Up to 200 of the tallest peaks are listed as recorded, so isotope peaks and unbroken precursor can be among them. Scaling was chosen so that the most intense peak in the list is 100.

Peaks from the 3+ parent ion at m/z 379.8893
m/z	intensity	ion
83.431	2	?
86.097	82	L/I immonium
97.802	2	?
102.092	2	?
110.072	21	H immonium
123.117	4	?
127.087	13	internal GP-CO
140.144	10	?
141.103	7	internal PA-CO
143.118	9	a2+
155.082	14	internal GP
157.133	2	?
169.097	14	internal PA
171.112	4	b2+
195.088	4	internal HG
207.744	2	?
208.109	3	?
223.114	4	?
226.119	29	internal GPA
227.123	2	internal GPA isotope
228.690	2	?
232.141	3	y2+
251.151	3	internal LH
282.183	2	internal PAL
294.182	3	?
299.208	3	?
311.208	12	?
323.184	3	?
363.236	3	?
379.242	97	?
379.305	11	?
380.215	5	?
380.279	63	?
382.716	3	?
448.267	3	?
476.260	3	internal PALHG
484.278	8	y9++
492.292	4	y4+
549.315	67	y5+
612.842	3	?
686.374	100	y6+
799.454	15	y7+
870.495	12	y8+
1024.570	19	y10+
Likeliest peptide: IGPALHGLFGR
Conf.: 99%
Modifications: none
Chemical formula: C53H84N16O12
Calculated mass: 1136.6455 Da
Share of listed intensity explained: 64%
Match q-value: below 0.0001
Precursor neutral mass: 1136.646 Da

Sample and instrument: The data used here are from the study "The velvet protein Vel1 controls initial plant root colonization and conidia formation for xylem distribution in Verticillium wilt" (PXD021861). The sample analysed here came from Verticillium dahliae JR2. Conditions of this sample: strain: JR2; material: mycelium; medium: potato dextrose medium; time: 72 h growth; extract: GFP-Trap affinity pull-down. Protein digestion was performed with trypsin. The instrument in this experiment was Q Exactive HF. The peak lists were processed by MaxQuant, which moves fragments of known charge to their 1+ m/z.